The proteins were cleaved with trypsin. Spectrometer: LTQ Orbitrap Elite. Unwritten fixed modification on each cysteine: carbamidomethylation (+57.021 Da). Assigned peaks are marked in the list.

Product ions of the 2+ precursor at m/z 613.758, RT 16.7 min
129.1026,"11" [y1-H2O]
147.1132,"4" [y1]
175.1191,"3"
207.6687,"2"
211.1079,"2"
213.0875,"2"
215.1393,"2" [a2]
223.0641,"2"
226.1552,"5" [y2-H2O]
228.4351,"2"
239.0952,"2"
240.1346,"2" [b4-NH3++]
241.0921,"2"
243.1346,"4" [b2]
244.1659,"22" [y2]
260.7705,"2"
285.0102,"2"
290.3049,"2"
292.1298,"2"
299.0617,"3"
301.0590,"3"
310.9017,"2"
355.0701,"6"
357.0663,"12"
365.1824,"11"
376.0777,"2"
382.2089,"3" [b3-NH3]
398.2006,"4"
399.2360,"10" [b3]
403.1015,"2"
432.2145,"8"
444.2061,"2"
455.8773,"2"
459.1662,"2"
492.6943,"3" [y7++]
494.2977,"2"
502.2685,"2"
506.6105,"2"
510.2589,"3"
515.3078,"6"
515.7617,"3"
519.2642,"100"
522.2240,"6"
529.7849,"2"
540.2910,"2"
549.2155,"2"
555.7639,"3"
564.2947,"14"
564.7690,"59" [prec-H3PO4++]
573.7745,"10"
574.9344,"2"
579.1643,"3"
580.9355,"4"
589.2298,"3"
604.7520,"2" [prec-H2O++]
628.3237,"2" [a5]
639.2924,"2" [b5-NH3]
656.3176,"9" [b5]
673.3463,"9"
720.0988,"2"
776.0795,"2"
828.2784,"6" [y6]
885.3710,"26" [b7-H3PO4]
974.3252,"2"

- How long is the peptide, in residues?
  Residues: 9.

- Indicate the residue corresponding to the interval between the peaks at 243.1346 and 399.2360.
  Gap 156.1014: arginine (R), residue mass 156.1011.

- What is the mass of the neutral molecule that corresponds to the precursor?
  The expression (m/z − 1.00728) × 2 evaluates to 1225.501 Da.

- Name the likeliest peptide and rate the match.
  IERPCCS[+79.9663]PK
Estimated probability: 0.99
Runners-up: -

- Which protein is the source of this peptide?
  Microtubule cross-linking factor 2 (Mtcl2, E1U8D0), residues 1425 to 1433.